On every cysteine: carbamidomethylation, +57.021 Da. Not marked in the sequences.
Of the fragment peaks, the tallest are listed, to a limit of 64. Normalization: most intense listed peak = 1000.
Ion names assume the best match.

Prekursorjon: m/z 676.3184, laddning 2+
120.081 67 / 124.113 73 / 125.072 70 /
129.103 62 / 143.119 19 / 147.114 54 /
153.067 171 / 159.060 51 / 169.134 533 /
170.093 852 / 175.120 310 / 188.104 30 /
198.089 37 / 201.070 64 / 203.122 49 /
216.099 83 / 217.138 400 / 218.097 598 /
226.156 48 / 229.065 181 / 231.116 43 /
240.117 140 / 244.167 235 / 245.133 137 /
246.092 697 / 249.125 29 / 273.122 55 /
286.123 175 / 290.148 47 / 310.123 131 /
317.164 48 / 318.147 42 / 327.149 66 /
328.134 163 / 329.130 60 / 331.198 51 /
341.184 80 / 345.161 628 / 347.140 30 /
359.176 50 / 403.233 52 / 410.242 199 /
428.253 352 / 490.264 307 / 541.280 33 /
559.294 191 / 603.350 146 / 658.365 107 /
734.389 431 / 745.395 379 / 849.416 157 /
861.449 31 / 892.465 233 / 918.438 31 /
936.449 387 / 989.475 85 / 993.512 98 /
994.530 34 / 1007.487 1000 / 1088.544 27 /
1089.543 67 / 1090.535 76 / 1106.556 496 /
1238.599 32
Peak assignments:
- y1, 175.12
- y2, 290.15
- y3, 403.23
- y4, 490.26
- y5, 603.35
- y6, 734.39
- y7, 849.42
- y8, 936.45
- y9, 1007.49
- y10, 1106.56
- b2, 246.09
- b3, 345.16
- y2-NH3, 273.12
- y8-H2O, 918.44
- y9-H2O, 989.48
- y10-H2O, 1088.54
- b2-NH3, 229.07
- b3-H2O, 327.15
- b3-NH3, 328.13
- a2, 218.10
- a3, 317.16
- MV-CO internal, 203.12
- MI-CO internal, 217.14
- MV internal, 231.12
- MI internal, 245.13
Leading candidate: NMVASDMISLDR (strong, 90%)
Mods: none
Calculated monoisotopic mass: 1350.6272 Da
Error: -3.6 ppm
Explained intensity: 56%
Protein: N-acetylgalactosaminyltransferase 7 (GALNT7, Q86SF2)
Location: 176-187
Organism: Homo sapiens
Measured neutral mass: 1350.622 Da
Residues whose order the peaks leave open: N1-M2

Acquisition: The sample was obtained from Homo sapiens. Ion dissociation was performed by HCD.